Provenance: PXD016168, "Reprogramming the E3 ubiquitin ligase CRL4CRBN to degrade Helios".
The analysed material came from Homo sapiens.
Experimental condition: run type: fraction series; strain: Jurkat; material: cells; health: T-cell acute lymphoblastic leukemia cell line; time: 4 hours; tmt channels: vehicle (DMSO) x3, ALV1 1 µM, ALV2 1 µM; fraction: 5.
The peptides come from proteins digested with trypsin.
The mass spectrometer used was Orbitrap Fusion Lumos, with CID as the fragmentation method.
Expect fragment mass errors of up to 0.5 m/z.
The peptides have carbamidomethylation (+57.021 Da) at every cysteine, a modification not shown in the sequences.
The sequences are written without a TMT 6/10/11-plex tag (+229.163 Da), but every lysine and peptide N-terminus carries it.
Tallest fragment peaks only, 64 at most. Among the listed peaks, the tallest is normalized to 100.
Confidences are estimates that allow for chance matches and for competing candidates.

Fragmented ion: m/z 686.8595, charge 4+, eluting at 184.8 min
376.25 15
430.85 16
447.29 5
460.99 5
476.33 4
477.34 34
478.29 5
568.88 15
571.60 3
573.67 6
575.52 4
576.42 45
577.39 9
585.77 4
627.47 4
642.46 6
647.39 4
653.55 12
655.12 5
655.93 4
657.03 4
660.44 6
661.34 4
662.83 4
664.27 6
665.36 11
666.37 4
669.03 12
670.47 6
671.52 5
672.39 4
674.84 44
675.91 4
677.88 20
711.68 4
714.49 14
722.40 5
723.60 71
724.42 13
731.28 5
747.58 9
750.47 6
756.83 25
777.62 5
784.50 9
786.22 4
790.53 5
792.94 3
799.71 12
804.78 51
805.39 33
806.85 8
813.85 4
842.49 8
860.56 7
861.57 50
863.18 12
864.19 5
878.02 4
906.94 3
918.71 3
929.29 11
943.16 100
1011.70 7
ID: VEQCRDEYLADLYHFVTK, near certain
Precursor mass error: +1.6 ppm
Cleavages seen: 8 of 17
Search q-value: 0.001
Observed mass: 2743.409 Da
Order taken from the database: V1-A10
Peak labels: 943.16 (b13^2); 723.60 (y4); 804.78 (b11^2); 861.57 (b12^2); 576.42 (y3); 674.84 (b14^3); 477.34 (y2); 756.83 (b16^3); 430.85 (y5^2); 568.88 (y7^2); 376.25 (y1); 724.42 (y4 isotope); 747.58 (b10^2); 577.39 (y3 isotope); 842.49 (y5-H2O); 860.56 (y5); 478.29 (y2 isotope)